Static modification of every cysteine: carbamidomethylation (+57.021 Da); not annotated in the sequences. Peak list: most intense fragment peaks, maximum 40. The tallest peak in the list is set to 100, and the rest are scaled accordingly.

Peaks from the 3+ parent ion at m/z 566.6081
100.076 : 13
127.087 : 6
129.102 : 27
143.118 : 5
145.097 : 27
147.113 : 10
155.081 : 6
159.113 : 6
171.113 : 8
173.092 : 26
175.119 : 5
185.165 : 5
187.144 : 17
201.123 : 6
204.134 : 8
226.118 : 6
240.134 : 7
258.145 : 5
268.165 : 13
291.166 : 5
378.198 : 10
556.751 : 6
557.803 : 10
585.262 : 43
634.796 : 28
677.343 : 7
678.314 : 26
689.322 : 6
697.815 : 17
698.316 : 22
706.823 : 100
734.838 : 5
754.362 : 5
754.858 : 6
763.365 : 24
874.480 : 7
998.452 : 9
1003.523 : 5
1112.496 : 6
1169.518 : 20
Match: ATIGSVGNSD[Dehydrated]HGLESSGK (prob. 55%); else ATIGSVGNS[Dehydrated]DHGLESSGK (prob. 30%)
The fragments leave the site open.
Neutral mass: 1696.802 Da
What each peak is for the leading candidate:
100.076 : 13 [?]
127.087 : 6 [?]
129.102 : 27 [y1-H2O]
143.118 : 5 [int(IG-CO)]
145.097 : 27 [a2]
147.113 : 10 [y1]
155.081 : 6 [b2-H2O]
159.113 : 6 [?]
171.113 : 8 [int(IG)]
173.092 : 26 [b2]
175.119 : 5 [?]
185.165 : 5 [?]
187.144 : 17 [?]
201.123 : 6 [?]
204.134 : 8 [y2]
226.118 : 6 [?]
240.134 : 7 [int(IGS-H2O)]
258.145 : 5 [int(IGS)]
268.165 : 13 [b3-H2O]
291.166 : 5 [y3]
378.198 : 10 [y4]
556.751 : 6 [y11 2+]
557.803 : 10 [?]
585.262 : 43 [y12 2+]
634.796 : 28 [y13 2+]
677.343 : 7 [y7]
678.314 : 26 [y14 2+]
689.322 : 6 [?]
697.815 : 17 [y15-H2O 2+]
698.316 : 22 [y15-NH3 2+]
706.823 : 100 [y15 2+]
734.838 : 5 [?]
754.362 : 5 [y16-H2O 2+]
754.858 : 6 [y16-NH3 2+]
763.365 : 24 [y16 2+]
874.480 : 7 [?]
998.452 : 9 [y10]
1003.523 : 5 [?]
1112.496 : 6 [y11]
1169.518 : 20 [y12]

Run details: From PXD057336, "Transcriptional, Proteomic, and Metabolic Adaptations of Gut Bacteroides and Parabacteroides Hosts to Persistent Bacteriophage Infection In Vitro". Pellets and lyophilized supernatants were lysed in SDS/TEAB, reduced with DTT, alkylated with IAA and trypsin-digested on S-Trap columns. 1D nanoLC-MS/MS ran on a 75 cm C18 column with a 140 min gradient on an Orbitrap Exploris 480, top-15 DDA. Proteolysis: trypsin. Instrument: Orbitrap Exploris 480; fragmentation: HCD.